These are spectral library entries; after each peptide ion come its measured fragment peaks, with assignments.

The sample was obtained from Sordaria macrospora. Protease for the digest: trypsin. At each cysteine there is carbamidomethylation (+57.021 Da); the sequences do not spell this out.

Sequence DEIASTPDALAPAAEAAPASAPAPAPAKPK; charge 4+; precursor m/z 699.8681
1202.692/1.00[y13] 876.532/0.82[y9] 245.077/0.53[b2] 708.442/0.52[y7] 1712.934/0.48[y19] 511.252/0.36[internal PAAEAA] 540.351/0.21[y5] 358.160/0.20[b3]
217.082/0.19[a2] 440.211/0.17[internal PAAEA] 369.175/0.16[internal PAAE] 1273.726/0.15[y14] 297.192/0.14[internal PAK] 837.411/0.13 429.199/0.11[b4] 240.134/0.11[internal APA]
947.572/0.10[y10] 900.391/0.10[b9] 284.124/0.10[internal PDA] 468.245/0.09[internal PDALA] 819.404/0.09 238.119/0.08[internal PAS-H2O] 465.282/0.08[internal PAPAK] 309.156/0.08
244.165/0.07[y2] 882.385/0.07[b9-H2O] 857.473/0.07 1034.609/0.07[y11] 633.372/0.07 213.087/0.07[internal PD] 599.268/0.07[b6-H2O] 337.186/0.07[internal APAP]
582.283/0.06 748.359/0.06 1344.784/0.06 483.253/0.06 978.471/0.05 1035.589/0.05 397.207/0.05[internal PDAL] 1344.763/0.05[y15]
864.369/0.05 779.477/0.05[y8] 1204.681/0.05 272.125/0.05[internal AAE] 1048.486/0.05 256.129/0.05[internal PAS] 656.318/0.05 892.983/0.05
679.337/0.05 638.310/0.05 620.303/0.05 766.369/0.04 663.341/0.04 567.278/0.04 330.166/0.04[a3] 343.162/0.04[internal AAEA]
1105.626/0.04[y12] 1544.844/0.04[y17] 422.204/0.04 596.387/0.04 201.087/0.04[internal AE] 327.165/0.03[internal APAS] 2180.138/0.03 549.266/0.03
Est. probability: 99%

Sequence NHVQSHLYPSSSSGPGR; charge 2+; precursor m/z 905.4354
831.394/1.00[y9] 994.459/0.80[y10] 1331.629/0.55[y13] 1459.691/0.54[y14] 252.109/0.52[b2] 1244.605/0.43[y12] 1107.543/0.41[y11] 351.177/0.41[b3]
979.479/0.33[b8] 816.410/0.26[b7] 1558.762/0.26[y15] 896.920/0.20[precursor-NH3^2+] 1441.663/0.17 235.083/0.16[b2-NH3] 479.237/0.15[b4] 703.327/0.14[b6]
685.315/0.09[b6-H2O] 788.421/0.09[a7] 566.270/0.09[b5] 334.151/0.09[b3-NH3] 962.443/0.08[b8-NH3] 675.328/0.06[a6] 799.381/0.06[b7-NH3] 779.880/0.06[y15^2+]
814.368/0.06[y9-NH3] 462.210/0.05[b4-NH3] 333.167/0.05[b3-H2O] 848.413/0.05[y16^2+] 951.481/0.05[a8] 548.256/0.04[b5-H2O] 686.302/0.03[b6-NH3] 473.246/0.03[y5]
198.358/0.03 771.379/0.03 1313.595/0.03 976.455/0.03[y10-H2O] 734.342/0.03[y8] 728.371/0.03 896.426/0.03[precursor-H2O^2+] 1424.650/0.03[b13]
565.311/0.02 619.279/0.02 647.316/0.02[y7] 386.214/0.02[y4] 224.114/0.02[a2] 887.926/0.02 504.254/0.02 1089.532/0.02[y11-H2O]
368.208/0.02 1332.651/0.02 329.195/0.02[y3] 658.307/0.02 452.225/0.02[internal HVQS] 668.291/0.02 365.195/0.02[internal HVQ] 480.219/0.02
622.807/0.02[y12^2+] 126.449/0.01 560.279/0.01[y6] 129.102/0.01 237.134/0.01[internal HV] 393.187/0.01 531.231/0.01 369.188/0.01[y4-NH3]
Est. probability: 99%

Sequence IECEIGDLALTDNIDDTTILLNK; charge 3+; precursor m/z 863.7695
1032.558/1.00[y9] 487.325/0.49[y4] 1001.459/0.43[b9] 648.332/0.41 261.156/0.40[y2] 747.400/0.39 374.239/0.31[y3] 860.486/0.31
532.207/0.24[b4] 549.263/0.24 817.340/0.24[b7] 930.428/0.23[b8] 215.139/0.21[a2] 243.133/0.20[b2] 403.162/0.20[b3] 290.080/0.19[internal EC]
462.234/0.19 1145.625/0.19[y10] 701.461/0.14[y6] 1476.773/0.14 943.476/0.13 600.406/0.13[y5] 1074.574/0.12 645.294/0.12[b5]
1375.700/0.12[y12 isotope] 917.549/0.12 1057.459/0.10 959.540/0.10 528.228/0.10 918.523/0.10 1259.648/0.10 331.125/0.09[internal TDN]
1374.697/0.09[y12] 888.365/0.09 357.175/0.09 276.165/0.09 802.498/0.09[y7] 689.267/0.09 312.155/0.08 1632.751/0.08
659.320/0.08 226.119/0.07 286.139/0.07[internal IGD] 1114.524/0.07[b10] 217.082/0.06[internal TD] 1260.672/0.06 932.422/0.06 441.200/0.06
984.451/0.06 200.139/0.06 1475.751/0.06[y13] 925.466/0.06 401.114/0.06 759.333/0.05 444.211/0.05[internal LTDN] 230.077/0.05[internal DN]
1459.717/0.05 1404.628/0.05 1477.752/0.05 871.373/0.04 889.389/0.04 1631.716/0.04 799.319/0.04[b7-H2O] 1000.438/0.04
Est. probability: 99%